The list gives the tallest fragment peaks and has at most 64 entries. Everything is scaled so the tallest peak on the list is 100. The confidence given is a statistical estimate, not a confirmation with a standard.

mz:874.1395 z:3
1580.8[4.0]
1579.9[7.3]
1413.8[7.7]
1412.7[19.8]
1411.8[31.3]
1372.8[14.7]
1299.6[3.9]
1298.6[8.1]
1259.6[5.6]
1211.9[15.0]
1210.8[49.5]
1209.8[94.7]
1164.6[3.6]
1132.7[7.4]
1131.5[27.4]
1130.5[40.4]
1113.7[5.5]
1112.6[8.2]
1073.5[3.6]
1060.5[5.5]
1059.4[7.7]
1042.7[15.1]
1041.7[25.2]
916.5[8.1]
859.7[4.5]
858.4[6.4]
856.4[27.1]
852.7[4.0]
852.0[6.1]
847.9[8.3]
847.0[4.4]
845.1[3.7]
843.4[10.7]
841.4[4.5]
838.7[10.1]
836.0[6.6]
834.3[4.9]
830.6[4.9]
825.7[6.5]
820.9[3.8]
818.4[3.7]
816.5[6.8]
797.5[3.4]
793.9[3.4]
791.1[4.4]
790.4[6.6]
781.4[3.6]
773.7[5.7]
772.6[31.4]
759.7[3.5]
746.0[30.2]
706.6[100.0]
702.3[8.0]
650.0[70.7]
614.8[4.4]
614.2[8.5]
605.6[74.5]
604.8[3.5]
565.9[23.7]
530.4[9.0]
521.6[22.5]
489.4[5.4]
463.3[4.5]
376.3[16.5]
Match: [TMT6plex]-MPDEPMEAPALPAPTAPIVSK[TMT6plex] (0.99)
Molecular formula: C112[13C]8H196N24[15N]2O34S2
Theoretical neutral mass: 2619.4058 Da
Matched intensity: 78%
Cleavages seen: 10 of 20
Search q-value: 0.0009
Source protein: Bromodomain-containing protein 3 (Brd3, Q8K2F0)
Protein positions: 414-434
Species: Mus musculus
Fragment assignments: y1+ 376.3; y2+ 463.3; y5+ 772.6; y8+ 1041.7; y8++ 521.6; y10+ 1209.8; y10++ 605.6; y13++ 746.0; b4+ 702.3; b7+ 1059.4; b7++ 530.4; b8+ 1130.5; b8++ 565.9; b10+ 1298.6; b10++ 650.0; b11+ 1411.8; b11++ 706.6; b13+ 1579.9; b13++ 790.4; b14++ 838.7; b8-H2O+ 1112.6; y5+ iso1 773.7; y8+ iso1 1042.7; b7+ iso1 1060.5; b8-H2O+ iso1 1113.7; b8+ iso1 1131.5; y10+ iso1 1210.8; b10+ iso1 1299.6; b11+ iso1 1412.7; b13+ iso1 1580.8

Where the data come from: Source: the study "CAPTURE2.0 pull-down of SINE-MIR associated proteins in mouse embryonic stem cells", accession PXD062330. The origin of the sample is Mus musculus. Conditions of this sample: strain: embryonic stem cells; material: cells; extract: CAPTURE2.0 biotin pull-down (biotinylated dCas9 with MIR-targeting sgRNAs). Protein digestion was performed with trypsin. The mass spectrometer used was Orbitrap Eclipse, with CID as the fragmentation method. Fragment m/z values are accurate only to about 0.5.